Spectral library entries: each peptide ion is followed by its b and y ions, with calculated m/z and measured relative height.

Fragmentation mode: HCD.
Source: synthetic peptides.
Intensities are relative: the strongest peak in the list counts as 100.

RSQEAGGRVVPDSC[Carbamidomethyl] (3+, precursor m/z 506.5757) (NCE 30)
179.048 44 y1
266.081 18 y2
421.715 6 b8 2+
471.249 12 b9 2+
478.160 11 y4
501.242 8 b4
520.783 85 b10 2+
569.310 1 b11 2+
626.823 100 b12 2+
670.339 55 b13 2+

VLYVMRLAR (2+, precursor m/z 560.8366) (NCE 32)
175.119 100 y1
213.160 42 b2
359.240 11 y3
376.223 20 b3
454.760 30 y7 2+
511.302 27 y8 2+
515.341 7 y4
646.382 8 y5
745.450 10 y6
762.433 9 b6
875.517 13 b7
908.513 24 y7
946.554 39 b8

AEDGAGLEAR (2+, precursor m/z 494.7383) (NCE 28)
175.119 3 y1
201.087 44 b2
246.156 11 y2
316.114 12 b3
373.135 4 b4
375.199 13 y3
444.173 4 b5
459.220 2 y9 2+
488.283 8 y4
545.304 54 y5
616.341 14 y6
673.363 35 y7
788.390 100 y8
917.432 3 y9

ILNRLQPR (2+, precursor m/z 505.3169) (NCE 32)
175.119 41 y1
227.175 34 b2
272.172 44 y2
335.211 6 y5 2+
341.218 5 b3
392.233 11 y6 2+
400.230 18 y3
448.775 22 y7 2+
497.319 51 b4
513.314 44 y4
610.404 14 b5
738.462 100 b6
835.515 16 b7

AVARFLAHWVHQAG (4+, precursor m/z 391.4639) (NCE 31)
147.076 50 y2
171.113 46 b2
275.135 22 y3
412.194 34 y4
417.704 17 y7 2+
433.753 21 b8 2+
464.914 57 y12 3+
472.926 14 b12 3+
497.937 18 y13 3+
511.262 20 y5
526.793 32 b9 2+
576.327 10 b10 2+
658.404 100 b6
697.342 39 y6
729.441 24 b7

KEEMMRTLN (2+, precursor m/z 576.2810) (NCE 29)
133.061 100 y1
246.145 32 y2
258.145 5 b2
387.187 3 b3
453.712 2 b7 2+
503.294 5 y4
510.254 16 b8 2+
634.334 9 y5
765.375 12 y6
894.417 30 y7
906.417 1 b7
1019.501 3 b8
1023.460 35 y8

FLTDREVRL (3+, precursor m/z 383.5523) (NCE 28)
261.160 2 b2
336.711 8 y5 2+
387.271 4 y3
394.225 2 y6 2+
444.749 100 y7 2+
501.291 61 y8 2+
516.314 2 y4

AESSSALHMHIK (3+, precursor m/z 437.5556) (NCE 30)
147.113 35 y1
201.087 58 b2
260.197 23 y2
288.119 3 b3
333.181 13 y5 2+
389.723 10 y6 2+
397.256 25 y3
425.242 16 y7 2+
468.758 39 y8 2+
512.274 36 y9 2+
528.296 31 y4
555.790 100 y10 2+
620.311 12 y11 2+
665.355 51 y5
778.439 26 y6
849.476 16 y7
936.508 23 y8
1023.540 4 y9

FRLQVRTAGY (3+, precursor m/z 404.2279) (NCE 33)
182.081 37 y1
239.103 11 y2
304.177 5 b2
400.748 17 b6 2+
417.261 2 b3
451.272 17 b7 2+
486.791 18 b8 2+
515.301 100 b9 2+
532.304 2 y9 2+
545.319 6 b4
567.289 4 y5
644.388 3 b5
666.357 3 y6

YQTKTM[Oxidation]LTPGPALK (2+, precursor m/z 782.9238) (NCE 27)
147.113 23 y1
260.197 11 y2
292.129 45 b2
393.177 21 b3
428.287 13 y4
582.361 100 y6
586.839 8 y11 2+
622.320 10 b5
637.363 63 y12 2+
653.329 8 b12 2+
683.409 26 y7
701.392 8 y13 2+
769.355 6 b6
796.493 8 y8
882.439 14 b7
943.528 12 y9
983.487 28 b8
1044.576 41 y10
1172.671 11 y11
1273.718 29 y12
1418.735 10 b13